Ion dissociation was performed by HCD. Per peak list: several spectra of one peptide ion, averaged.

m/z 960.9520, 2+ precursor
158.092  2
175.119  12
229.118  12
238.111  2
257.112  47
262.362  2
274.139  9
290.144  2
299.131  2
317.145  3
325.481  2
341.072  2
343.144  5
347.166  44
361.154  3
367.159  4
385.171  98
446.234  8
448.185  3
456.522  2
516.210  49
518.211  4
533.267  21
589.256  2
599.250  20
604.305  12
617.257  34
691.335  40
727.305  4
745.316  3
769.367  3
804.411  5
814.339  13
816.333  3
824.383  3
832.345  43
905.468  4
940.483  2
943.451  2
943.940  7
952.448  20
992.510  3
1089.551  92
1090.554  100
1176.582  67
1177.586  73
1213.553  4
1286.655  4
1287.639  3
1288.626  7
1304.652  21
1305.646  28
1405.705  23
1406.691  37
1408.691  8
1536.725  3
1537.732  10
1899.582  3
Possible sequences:
- D[Formyl]IQMTQSPSTLSASVGDR: 0.99
Chemical formula: C77H129N23O32S
Intensity explained: 85%
Order taken from the database: D1-I2, P8-S9
Ion assignments:
158.092  2 "y1-NH3"
175.119  12 "y1"
229.118  12 "a2"
238.111  2 "unassigned"
257.112  47 "b2"
262.362  2 "unassigned"
274.139  9 "unassigned"
290.144  2 "y2"
299.131  2 "int(TQS-H2O)"
317.145  3 "int(TQS)"
325.481  2 "unassigned"
341.072  2 "unassigned"
343.144  5 "int(QMT-H2O)"
347.166  44 "y3"
361.154  3 "int(QMT)"
367.159  4 "b3-H2O"
385.171  98 "b3"
446.234  8 "y4"
448.185  3 "int(MTQS)"
456.522  2 "unassigned"
516.210  49 "b4"
518.211  4 "unassigned"
533.267  21 "y5"
589.256  2 "a5"
599.250  20 "b5-H2O"
604.305  12 "y6"
617.257  34 "b5"
691.335  40 "y7"
727.305  4 "b6-H2O"
745.316  3 "b6"
769.367  3 "unassigned"
804.411  5 "y8"
814.339  13 "b7-H2O"
816.333  3 "unassigned"
824.383  3 "y16-NH3++"
832.345  43 "b7"
905.468  4 "y9"
940.483  2 "unassigned"
943.451  2 "unassigned"
943.940  7 "unassigned"
952.448  20 "unassigned"
992.510  3 "unassigned"
1089.551  92 "y11"
1090.554  100 "y11 iso1"
1176.582  67 "y12"
1177.586  73 "y12 iso1"
1213.553  4 "unassigned"
1286.655  4 "unassigned"
1287.639  3 "unassigned"
1288.626  7 "unassigned"
1304.652  21 "y13"
1305.646  28 "y13 iso1"
1405.705  23 "unassigned"
1406.691  37 "unassigned"
1408.691  8 "unassigned"
1536.725  3 "y15"
1537.732  10 "unassigned"
1899.582  3 "unassigned"